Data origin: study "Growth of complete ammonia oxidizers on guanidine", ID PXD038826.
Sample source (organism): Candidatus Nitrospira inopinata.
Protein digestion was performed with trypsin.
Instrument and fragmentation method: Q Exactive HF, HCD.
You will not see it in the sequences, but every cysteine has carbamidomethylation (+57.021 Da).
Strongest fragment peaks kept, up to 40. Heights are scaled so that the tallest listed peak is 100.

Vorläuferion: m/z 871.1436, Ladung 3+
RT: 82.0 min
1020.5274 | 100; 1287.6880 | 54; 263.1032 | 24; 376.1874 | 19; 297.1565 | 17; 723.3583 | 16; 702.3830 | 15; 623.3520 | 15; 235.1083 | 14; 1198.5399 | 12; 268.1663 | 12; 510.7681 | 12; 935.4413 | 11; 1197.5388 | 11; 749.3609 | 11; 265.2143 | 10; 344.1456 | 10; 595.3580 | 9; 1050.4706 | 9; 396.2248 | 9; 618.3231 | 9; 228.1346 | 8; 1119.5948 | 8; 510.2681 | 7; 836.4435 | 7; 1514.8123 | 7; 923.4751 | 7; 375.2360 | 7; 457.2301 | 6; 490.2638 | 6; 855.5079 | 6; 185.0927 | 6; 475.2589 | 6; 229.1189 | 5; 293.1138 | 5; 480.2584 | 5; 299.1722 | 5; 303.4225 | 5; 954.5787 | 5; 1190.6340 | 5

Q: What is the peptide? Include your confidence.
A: DFLVNLPAQVGGLPAVPSIGWTFGR - 99%

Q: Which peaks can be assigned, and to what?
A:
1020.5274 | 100 y9; 1287.6880 | 54 y12; 263.1032 | 24 b2; 376.1874 | 19 b3; 297.1565 | 17 int PAQ; 723.3583 | 16 y6; 702.3830 | 15 b6; 623.3520 | 15 n/a; 235.1083 | 14 a2; 1198.5399 | 12 n/a; 268.1663 | 12 int GLP; 510.7681 | 12 y9++; 935.4413 | 11 n/a; 1197.5388 | 11 n/a; 749.3609 | 11 n/a; 265.2143 | 10 n/a; 344.1456 | 10 n/a; 595.3580 | 9 n/a; 1050.4706 | 9 n/a; 396.2248 | 9 int NLPA; 618.3231 | 9 n/a; 228.1346 | 8 int NL; 1119.5948 | 8 y10; 510.2681 | 7 int PAQVGG; 836.4435 | 7 y7; 1514.8123 | 7 y15; 923.4751 | 7 y8; 375.2360 | 7 n/a; 457.2301 | 6 n/a; 490.2638 | 6 n/a; 855.5079 | 6 n/a; 185.0927 | 6 int PS; 475.2589 | 6 b4; 229.1189 | 5 n/a; 293.1138 | 5 n/a; 480.2584 | 5 y4; 299.1722 | 5 int AQV; 303.4225 | 5 n/a; 954.5787 | 5 n/a; 1190.6340 | 5 y11